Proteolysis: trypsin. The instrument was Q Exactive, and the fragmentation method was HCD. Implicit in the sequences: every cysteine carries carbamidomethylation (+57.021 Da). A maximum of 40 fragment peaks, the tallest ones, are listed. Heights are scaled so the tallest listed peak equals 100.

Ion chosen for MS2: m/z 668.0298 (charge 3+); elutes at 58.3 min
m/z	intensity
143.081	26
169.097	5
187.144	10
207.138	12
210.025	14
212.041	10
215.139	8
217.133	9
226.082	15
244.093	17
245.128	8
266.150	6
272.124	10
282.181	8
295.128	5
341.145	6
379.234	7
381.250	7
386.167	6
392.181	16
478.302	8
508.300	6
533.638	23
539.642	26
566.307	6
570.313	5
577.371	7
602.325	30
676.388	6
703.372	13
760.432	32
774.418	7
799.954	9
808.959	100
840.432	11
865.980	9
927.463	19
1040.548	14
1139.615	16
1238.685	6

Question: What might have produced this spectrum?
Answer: AAENPPALVVLSHTPASATR - high, 99%

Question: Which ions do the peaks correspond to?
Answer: [(143.081, "b2"), (169.097, "internal-PA"), (226.082, "internal-EN-H2O"), (244.093, "internal-EN"), (266.150, "internal-PPA"), (272.124, "b3"), (282.181, "internal-PAL"), (341.145, "internal-ENP"), (379.234, "internal-PPAL"), (381.250, "internal-PALV"), (386.167, "b4"), (478.302, "internal-PPALV"), (570.313, "y11 2+"), (577.371, "internal-PPALVV"), (602.325, "y6"), (676.388, "y13 2+"), (703.372, "y7"), (760.432, "y15 2+"), (799.954, "y16-H2O 2+"), (808.959, "y16 2+"), (840.432, "y8"), (865.980, "y17 2+"), (927.463, "y9"), (1040.548, "y10"), (1139.615, "y11"), (1238.685, "y12")]

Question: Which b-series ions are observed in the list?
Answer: b2, b3 and b4.

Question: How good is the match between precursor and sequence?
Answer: That is an error of +1.6 ppm, since the calculated m/z is 668.0287.

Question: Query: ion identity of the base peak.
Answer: Ion: y16 2+. m/z: 808.959. Corresponds to the last 16 residues (PPALVVLSHTPASATR), charge 2+.